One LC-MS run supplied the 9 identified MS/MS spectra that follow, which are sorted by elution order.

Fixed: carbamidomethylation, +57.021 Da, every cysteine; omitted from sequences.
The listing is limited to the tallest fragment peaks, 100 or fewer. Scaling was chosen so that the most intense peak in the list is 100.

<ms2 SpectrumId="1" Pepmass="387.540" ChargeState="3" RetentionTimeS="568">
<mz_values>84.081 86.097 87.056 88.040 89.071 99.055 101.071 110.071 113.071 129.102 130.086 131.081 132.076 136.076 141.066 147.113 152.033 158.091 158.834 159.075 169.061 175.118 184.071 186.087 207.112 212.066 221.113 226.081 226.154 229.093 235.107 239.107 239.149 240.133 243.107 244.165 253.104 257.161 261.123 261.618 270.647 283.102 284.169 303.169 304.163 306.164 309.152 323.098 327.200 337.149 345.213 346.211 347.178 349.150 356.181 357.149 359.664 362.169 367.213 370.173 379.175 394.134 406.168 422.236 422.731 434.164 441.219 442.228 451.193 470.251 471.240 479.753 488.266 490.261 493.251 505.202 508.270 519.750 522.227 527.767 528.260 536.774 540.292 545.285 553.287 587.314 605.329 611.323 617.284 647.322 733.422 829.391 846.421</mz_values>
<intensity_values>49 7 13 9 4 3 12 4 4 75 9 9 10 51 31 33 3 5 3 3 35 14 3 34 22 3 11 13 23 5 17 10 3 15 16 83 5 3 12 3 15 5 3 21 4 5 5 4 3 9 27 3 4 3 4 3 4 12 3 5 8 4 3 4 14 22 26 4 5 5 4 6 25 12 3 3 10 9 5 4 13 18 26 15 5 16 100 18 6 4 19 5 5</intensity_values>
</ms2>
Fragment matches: 147.113 [y1], 244.165 [y2], 345.213 [y3], 605.329 [y5], 303.169 [y5 2+], 733.422 [y6], 367.213 [y6 2+], 488.266 [y8 2+], 545.285 [y9 2+], 186.087 [b2], 129.102 [y1-H2O], 130.086 [y1-NH3], 226.154 [y2-H2O], 327.200 [y3-H2O], 490.261 [y4-H2O], 587.314 [y5-H2O], 422.236 [y7-H2O 2+], 422.731 [y7-NH3 2+], 479.753 [y8-NH3 2+], 536.774 [y9-NH3 2+], 169.061 [b2-NH3], 283.102 [b3-NH3], 158.091 [a2], 229.093 [internal-NN], 243.107 [internal-NQ], 257.161 [internal-QK], 261.123 [internal-PY], 357.149 [internal-NNQ], 362.169 [internal-PYT], 84.081 [imm K-NH3], 87.056 [imm N], 101.071 [imm Q], 136.076 [imm Y]
ID: ANNQKPYTPK (very strong)

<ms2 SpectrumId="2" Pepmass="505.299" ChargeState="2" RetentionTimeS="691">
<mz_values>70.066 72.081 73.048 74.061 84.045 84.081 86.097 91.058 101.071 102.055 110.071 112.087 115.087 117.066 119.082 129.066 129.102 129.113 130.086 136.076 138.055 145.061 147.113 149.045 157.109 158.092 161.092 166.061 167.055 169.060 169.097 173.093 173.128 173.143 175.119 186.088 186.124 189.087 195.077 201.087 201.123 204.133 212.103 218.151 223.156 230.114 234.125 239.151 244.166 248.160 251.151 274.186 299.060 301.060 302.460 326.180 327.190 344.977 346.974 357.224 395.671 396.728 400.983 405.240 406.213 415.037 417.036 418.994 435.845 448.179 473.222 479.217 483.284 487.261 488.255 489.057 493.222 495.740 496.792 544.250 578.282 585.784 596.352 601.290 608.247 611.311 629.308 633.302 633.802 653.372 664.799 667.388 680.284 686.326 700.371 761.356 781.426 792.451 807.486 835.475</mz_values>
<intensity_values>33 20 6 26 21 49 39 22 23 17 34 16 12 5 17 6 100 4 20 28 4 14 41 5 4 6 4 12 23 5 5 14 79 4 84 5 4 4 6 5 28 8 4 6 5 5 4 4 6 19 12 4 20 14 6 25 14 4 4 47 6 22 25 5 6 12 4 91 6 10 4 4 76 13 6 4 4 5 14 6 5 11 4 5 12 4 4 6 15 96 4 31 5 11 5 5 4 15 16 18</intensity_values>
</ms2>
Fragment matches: 175.119 [y1], 653.372 [y7], 327.190 [y7 2+], 405.240 [y8 2+], 201.123 [b2], 357.224 [b3], 596.352 [b6], 667.388 [b7], 835.475 [b9], 157.109 [y1-H2O], 158.092 [y1-NH3], 326.180 [y3-NH3], 792.451 [y8-NH3], 396.728 [y8-NH3 2+], 74.061 [a1], 173.128 [a2], 807.486 [a9], 70.066 [imm P], 72.081 [imm V], 112.087 [imm R-NH3], 129.113 [imm R]
ID: TVRPAAAPAR (very strong)

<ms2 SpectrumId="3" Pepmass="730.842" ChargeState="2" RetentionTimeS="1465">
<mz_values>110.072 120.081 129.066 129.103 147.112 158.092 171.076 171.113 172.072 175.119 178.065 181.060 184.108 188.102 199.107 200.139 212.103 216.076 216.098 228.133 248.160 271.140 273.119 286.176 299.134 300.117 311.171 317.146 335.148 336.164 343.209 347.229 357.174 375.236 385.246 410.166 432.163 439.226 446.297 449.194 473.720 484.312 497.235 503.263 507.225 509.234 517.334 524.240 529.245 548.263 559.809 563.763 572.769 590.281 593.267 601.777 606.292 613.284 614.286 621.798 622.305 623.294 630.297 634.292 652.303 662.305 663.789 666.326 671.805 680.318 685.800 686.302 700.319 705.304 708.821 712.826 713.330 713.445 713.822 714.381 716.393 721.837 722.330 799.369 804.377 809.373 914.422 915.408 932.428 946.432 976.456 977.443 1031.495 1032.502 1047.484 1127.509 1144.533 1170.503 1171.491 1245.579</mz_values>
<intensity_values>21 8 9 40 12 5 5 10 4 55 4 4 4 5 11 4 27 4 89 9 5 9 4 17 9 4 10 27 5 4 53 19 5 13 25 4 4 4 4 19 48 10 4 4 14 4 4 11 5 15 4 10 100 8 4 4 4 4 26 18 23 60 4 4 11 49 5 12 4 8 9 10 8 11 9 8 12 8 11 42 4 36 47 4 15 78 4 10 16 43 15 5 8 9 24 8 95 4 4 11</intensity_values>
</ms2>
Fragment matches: 175.119 [y1], 335.148 [y2], 449.194 [y3], 548.263 [y4], 662.305 [y5], 809.373 [y6], 946.432 [y7], 473.720 [y7 2+], 1047.484 [y8], 524.240 [y8 2+], 1144.533 [y9], 572.769 [y9 2+], 1245.579 [y10], 623.294 [y10 2+], 680.318 [y11 2+], 216.098 [b2], 317.146 [b3], 652.303 [b6], 799.369 [b7], 563.763 [b10 2+], 158.092 [y1-NH3], 432.163 [y3-NH3], 1127.509 [y9-NH3], 614.286 [y10-H2O 2+], 671.805 [y11-NH3 2+], 299.134 [b3-H2O], 300.117 [b3-NH3], 497.235 [b5-H2O], 634.292 [b6-H2O], 188.102 [a2], 721.837 [parent-H2O 2+], 722.330 [parent-NH3 2+], 171.113 [internal-TP-CO], 199.107 [internal-TP], 110.072 [imm H], 120.081 [imm F]
ID: TNTPTHFNVNCR (very strong)

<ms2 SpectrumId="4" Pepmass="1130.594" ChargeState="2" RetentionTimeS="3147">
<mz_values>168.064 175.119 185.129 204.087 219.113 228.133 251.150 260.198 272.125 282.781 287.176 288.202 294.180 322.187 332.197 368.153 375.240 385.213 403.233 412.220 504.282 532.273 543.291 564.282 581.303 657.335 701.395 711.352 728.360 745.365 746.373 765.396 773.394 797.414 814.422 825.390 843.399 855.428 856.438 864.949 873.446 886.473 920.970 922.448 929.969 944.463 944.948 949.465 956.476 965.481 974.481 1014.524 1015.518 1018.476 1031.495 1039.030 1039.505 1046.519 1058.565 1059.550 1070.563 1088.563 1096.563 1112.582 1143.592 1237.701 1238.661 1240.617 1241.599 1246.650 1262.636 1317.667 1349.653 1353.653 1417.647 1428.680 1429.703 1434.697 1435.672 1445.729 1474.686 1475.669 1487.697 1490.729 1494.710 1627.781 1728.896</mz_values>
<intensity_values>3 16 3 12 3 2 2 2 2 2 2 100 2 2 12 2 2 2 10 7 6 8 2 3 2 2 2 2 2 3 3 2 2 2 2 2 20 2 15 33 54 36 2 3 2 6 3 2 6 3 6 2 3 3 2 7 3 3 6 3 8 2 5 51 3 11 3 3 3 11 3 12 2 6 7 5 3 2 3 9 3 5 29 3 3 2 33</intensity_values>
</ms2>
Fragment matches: 294.180 [y2], 873.446 [y7], 1058.565 [y9], 1246.650 [y11], 1317.667 [y12], 1445.729 [y13], 1728.896 [y16], 864.949 [y16 2+], 185.129 [b2], 332.197 [b3], 403.233 [b4], 532.273 [b5], 1014.524 [b10], 855.428 [y7-H2O], 856.438 [y16-NH3 2+], 920.970 [y17-NH3 2+], 956.476 [y18-NH3 2+], 797.414 [b8-H2O], 1241.599 [b13-H2O], 375.240 [a4], 504.282 [a5], 412.220 [internal-PSVQ]
ID: ALFAEPSVQASTGKPPQQEFK (strong)

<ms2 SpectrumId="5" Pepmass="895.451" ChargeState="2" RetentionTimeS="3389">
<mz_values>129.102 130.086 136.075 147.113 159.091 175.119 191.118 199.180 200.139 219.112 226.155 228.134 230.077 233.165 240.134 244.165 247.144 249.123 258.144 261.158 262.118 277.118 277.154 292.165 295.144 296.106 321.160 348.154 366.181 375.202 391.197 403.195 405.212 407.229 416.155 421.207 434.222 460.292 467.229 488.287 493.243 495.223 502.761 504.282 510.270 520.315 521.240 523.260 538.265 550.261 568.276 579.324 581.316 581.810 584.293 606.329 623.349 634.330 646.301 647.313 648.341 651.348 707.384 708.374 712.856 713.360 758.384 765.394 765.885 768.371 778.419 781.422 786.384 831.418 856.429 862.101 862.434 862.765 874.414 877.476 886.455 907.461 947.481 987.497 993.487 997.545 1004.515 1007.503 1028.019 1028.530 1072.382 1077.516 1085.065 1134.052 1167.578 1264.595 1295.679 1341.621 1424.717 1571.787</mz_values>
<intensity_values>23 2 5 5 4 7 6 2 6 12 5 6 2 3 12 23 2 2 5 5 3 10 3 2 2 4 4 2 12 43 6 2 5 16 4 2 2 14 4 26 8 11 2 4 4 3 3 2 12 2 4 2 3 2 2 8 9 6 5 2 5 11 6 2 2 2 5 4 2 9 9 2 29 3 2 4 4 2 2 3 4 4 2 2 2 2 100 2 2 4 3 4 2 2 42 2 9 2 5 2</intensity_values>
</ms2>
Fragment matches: 175.119 [y1], 579.324 [y5], 707.384 [y7], 778.419 [y8], 907.461 [y9], 1004.515 [y10], 502.761 [y10 2+], 1167.578 [y11], 584.293 [y11 2+], 1295.679 [y12], 648.341 [y12 2+], 1424.717 [y13], 712.856 [y13 2+], 1571.787 [y14], 219.112 [b2], 366.181 [b3], 495.223 [b4], 786.384 [b6], 987.497 [y10-NH3], 768.371 [b6-H2O], 191.118 [a2], 467.229 [a4], 758.384 [a6], 240.134 [internal-EK-H2O], 249.123 [internal-FE-CO], 258.144 [internal-EK], 277.118 [internal-FE], 277.154 [internal-IY], 292.165 [internal-KY], 295.144 [internal-FF], 403.195 [internal-EKY-H2O], 405.212 [internal-FEK], 421.207 [internal-EKY], 568.276 [internal-FEKY], 136.075 [imm Y], 713.360 [y13 2+ isotope]
ID: AFFEKYPEAGAGAIYR (very strong)

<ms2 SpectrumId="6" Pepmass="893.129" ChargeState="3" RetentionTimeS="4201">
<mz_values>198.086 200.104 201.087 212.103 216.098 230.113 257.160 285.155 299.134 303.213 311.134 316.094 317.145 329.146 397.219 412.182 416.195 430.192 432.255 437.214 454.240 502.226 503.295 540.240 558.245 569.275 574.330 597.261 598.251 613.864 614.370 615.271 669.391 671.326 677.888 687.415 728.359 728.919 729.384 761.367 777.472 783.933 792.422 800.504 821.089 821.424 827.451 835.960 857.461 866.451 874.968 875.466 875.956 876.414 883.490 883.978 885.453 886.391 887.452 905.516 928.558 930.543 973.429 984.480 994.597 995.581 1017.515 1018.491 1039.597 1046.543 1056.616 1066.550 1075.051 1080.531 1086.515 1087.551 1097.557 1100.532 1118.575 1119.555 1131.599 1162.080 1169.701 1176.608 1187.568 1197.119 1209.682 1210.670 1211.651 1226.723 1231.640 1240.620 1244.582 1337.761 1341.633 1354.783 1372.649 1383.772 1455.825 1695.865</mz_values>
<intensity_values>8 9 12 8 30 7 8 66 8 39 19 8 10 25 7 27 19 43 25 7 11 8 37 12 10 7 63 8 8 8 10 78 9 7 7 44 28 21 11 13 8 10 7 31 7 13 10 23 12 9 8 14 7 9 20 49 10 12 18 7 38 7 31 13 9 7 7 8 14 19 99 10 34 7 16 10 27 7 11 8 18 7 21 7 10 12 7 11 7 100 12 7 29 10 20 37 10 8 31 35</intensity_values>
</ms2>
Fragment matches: 569.275 [y4], 886.391 [y7], 973.429 [y8], 1086.515 [y9], 1187.568 [y10], 1244.582 [y11], 1372.649 [y12], 1695.865 [y15], 1046.543 [y19 2+], 1075.051 [y20 2+], 1131.599 [y21 2+], 1197.119 [y22 2+], 285.155 [b3], 416.195 [b4], 1066.550 [y20-NH3 2+], 257.160 [a3], 887.452 [parent-NH3 3+]
ID: NGLMLGPNGKPLLQGTLSSETCYVK (very strong)

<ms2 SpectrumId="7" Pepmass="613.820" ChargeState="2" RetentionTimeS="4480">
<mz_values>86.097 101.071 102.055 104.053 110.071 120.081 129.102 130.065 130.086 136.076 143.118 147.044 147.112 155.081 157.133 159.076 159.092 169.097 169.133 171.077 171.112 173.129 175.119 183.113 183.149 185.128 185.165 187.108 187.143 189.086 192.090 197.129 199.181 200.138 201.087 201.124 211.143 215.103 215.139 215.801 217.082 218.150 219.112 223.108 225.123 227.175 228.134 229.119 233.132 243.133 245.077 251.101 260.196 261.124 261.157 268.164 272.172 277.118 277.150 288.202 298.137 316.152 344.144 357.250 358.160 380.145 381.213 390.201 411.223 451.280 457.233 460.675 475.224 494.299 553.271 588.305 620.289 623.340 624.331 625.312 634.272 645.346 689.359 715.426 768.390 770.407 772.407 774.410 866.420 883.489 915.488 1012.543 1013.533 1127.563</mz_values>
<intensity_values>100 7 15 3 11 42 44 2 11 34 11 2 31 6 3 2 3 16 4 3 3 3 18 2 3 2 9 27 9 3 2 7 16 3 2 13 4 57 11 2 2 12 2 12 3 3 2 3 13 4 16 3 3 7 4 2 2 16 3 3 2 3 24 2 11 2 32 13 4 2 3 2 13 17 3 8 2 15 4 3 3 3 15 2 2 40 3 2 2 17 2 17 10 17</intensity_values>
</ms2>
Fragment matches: 147.112 [y1], 218.150 [y2], 381.213 [y3], 494.299 [y4], 623.340 [y5], 770.407 [y6], 883.489 [y7], 1012.543 [y8], 1127.563 [y9], 215.103 [b2], 344.144 [b3], 457.233 [b4], 129.102 [y1-H2O], 130.086 [y1-NH3], 200.138 [y2-H2O], 201.124 [y2-NH3], 187.108 [a2], 316.152 [a3], 215.139 [internal-EL-CO], 217.082 [internal-DE-CO], 225.123 [internal-EL-H2O], 243.133 [internal-EL], 245.077 [internal-DE], 261.157 [internal-LF], 277.118 [internal-FE], 358.160 [internal-DEL], 390.201 [internal-ELF], 86.097 [imm L/I], 102.055 [imm E], 120.081 [imm F], 136.076 [imm Y]
ID: VDELFEIYAK (very strong)

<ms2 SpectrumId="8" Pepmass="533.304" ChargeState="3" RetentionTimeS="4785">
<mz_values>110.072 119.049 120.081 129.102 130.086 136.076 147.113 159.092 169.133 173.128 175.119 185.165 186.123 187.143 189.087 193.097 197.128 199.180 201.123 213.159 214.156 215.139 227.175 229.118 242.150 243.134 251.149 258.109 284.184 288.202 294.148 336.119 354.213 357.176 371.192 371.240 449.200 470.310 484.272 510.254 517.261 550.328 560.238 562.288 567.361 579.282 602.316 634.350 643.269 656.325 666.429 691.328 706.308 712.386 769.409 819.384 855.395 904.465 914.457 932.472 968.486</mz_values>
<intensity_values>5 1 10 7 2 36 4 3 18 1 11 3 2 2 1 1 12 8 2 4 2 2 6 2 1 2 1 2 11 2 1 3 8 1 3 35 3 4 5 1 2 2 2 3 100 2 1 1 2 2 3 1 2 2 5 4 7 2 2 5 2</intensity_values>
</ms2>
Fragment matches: 175.119 [y1], 371.240 [y3], 186.123 [y3 2+], 470.310 [y4], 567.361 [y5], 284.184 [y5 2+], 666.429 [y6], 227.175 [b2], 484.272 [b4], 712.386 [b6], 769.409 [b7], 932.472 [b8], 354.213 [y3-NH3], 914.457 [b8-H2O], 199.180 [a2], 169.133 [internal-VP-CO], 197.128 [internal-VP], 201.123 [internal-ID-CO], 214.156 [internal-QI-CO], 215.139 [internal-LE-CO], 229.118 [internal-ID], 242.150 [internal-QI], 243.134 [internal-LE], 258.109 [internal-EQ], 336.119 [internal-DGY], 357.176 [internal-QID], 371.192 [internal-LEQ], 449.200 [internal-IDGY], 136.076 [imm Y]
ID: LLEQIDGYVPVPVR (very strong)

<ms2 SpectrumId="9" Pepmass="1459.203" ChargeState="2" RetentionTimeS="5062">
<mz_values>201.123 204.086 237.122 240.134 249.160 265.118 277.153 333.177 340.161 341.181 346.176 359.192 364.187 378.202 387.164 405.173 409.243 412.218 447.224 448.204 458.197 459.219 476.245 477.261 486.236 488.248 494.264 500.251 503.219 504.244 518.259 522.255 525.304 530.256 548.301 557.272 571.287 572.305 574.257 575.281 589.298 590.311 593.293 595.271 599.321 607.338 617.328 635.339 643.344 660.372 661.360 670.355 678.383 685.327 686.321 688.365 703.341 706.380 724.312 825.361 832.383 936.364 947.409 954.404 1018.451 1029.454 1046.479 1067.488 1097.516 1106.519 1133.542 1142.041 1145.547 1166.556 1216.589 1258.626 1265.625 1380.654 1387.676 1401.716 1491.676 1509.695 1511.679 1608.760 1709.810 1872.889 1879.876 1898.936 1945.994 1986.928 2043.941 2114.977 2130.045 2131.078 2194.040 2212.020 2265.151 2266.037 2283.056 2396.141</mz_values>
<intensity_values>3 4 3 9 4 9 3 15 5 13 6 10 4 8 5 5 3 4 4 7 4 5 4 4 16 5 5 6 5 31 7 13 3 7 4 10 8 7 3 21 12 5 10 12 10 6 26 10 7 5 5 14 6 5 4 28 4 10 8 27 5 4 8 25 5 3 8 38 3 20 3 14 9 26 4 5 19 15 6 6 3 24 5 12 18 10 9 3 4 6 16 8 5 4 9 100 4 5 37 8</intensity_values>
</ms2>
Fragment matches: 333.177 [y3], 448.204 [y4], 595.271 [y5], 724.312 [y6], 825.361 [y7], 954.404 [y8], 1067.488 [y9], 1166.556 [y10], 1265.625 [y11], 1380.654 [y12], 1509.695 [y13], 1608.760 [y14], 1709.810 [y15], 1872.889 [y16], 1986.928 [y17], 2043.941 [y18], 2114.977 [y19], 2212.020 [y20], 1106.519 [y20 2+], 2283.056 [y21], 1142.041 [y21 2+], 2396.141 [y22], 359.192 [b4], 522.255 [b5], 635.339 [b6], 706.380 [b7], 1491.676 [y13-H2O], 1097.516 [y20-H2O 2+], 2266.037 [y21-NH3], 240.134 [b3-H2O], 341.181 [b4-H2O], 504.244 [b5-H2O], 617.328 [b6-H2O], 688.365 [b7-H2O], 1945.994 [b19-H2O], 494.264 [a5], 678.383 [a7], 201.123 [internal-TV], 237.122 [internal-TY-CO], 249.160 [internal-YI-CO], 265.118 [internal-TY], 277.153 [internal-YI], 340.161 [internal-PAGN], 346.176 [internal-VTY-H2O], 364.187 [internal-VTY], 378.202 [internal-TYI]
ID: GTVTYIAPAGNYTVEDVVLETEFDGEK (very strong)

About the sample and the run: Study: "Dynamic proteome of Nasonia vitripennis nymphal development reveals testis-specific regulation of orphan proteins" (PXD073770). Organism: Nasonia vitripennis. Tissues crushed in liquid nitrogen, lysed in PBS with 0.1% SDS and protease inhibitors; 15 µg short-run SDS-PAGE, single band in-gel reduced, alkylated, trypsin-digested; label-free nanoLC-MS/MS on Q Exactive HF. The peptides come from proteins digested with trypsin. Instrument for these spectra: Q Exactive HF.